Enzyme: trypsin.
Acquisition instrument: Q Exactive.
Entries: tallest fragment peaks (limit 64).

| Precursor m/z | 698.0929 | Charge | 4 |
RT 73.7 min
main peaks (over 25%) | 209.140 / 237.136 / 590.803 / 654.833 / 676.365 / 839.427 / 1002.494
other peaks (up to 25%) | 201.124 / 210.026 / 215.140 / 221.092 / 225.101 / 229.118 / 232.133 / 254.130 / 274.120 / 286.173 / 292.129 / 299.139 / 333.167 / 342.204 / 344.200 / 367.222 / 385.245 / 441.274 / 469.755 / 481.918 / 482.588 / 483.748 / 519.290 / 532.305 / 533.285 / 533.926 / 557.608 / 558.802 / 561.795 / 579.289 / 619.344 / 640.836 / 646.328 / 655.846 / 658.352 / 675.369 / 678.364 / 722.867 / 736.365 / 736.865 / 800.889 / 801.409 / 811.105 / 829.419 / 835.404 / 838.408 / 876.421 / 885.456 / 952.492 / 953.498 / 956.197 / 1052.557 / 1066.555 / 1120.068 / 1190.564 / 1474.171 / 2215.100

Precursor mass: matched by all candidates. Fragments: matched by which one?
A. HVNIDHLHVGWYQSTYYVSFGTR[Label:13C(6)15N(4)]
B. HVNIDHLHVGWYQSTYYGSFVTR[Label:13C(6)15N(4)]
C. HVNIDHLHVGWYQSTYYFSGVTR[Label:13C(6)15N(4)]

B
Match counts for b and y ions: 15 for A, 18 for B and 16 for C.

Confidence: 0.99
Peak labels: 286.173 is y2, 385.245 is y3, 532.305 is y4, 619.344 is y5, 676.365 is y6, 839.427 is y7, 1002.494 is y8, 1190.564 is y10, 237.136 is b2, 579.289 is b5, 829.419 is b7, 483.748 is b8^2+, 533.285 is b9^2+, 561.795 is b10^2+, 654.833 is b11^2+, 736.365 is b12^2+, 533.926 is b13^3+, 835.404 is b21^3+, 658.352 is y6-18, 333.167 is b3-18, 646.328 is b11-17^2+, 209.140 is a2, 201.124 is internal VT, 221.092 is internal YG, 229.118 is internal ID, 292.129 is internal YQ, 736.865 is b12^2+ iso1